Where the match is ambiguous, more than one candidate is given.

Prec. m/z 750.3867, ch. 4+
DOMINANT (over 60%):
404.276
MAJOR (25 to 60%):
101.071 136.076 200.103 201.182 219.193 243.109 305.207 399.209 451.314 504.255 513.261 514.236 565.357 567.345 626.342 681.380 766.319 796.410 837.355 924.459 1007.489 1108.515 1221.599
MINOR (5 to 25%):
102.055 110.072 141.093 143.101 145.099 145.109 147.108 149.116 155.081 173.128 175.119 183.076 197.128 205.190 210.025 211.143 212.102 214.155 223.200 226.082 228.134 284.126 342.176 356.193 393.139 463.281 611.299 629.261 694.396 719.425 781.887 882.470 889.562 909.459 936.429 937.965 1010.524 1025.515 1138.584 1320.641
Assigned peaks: y1 = 175.119, y3 = 399.209, y4 = 514.236, y5 = 629.261, y6 = 766.319, y7 = 837.355, y8 = 936.429, y10 = 1108.515, y11 = 1221.599, y11^2 = 611.299, y12 = 1320.641, y14^2 = 781.887, y17^2 = 937.965, b1 = 404.276, b2 = 567.345, b3 = 681.380, b4 = 796.410, b5 = 924.459, b6 = 1025.515, internal AQ = 200.103, internal IN = 228.134, internal NQ = 243.109, internal NQV = 342.176, internal QIN = 356.193, internal YND = 393.139, Q immonium = 101.071, H immonium = 110.072, Y immonium = 136.076
Candidate peptides: {"[iTRAQ8plex]-VYNDQTVAQINQVLTAVAHDDHSR": 0.99}
Explained intensity: 55% | Bonds covered: 18 of 23 | Order not shown by the fragments: A8-I10, N11-Q12, T15-A16, H22-S23

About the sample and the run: The proteins had been digested by trypsin. The spectra were recorded on Q Exactive.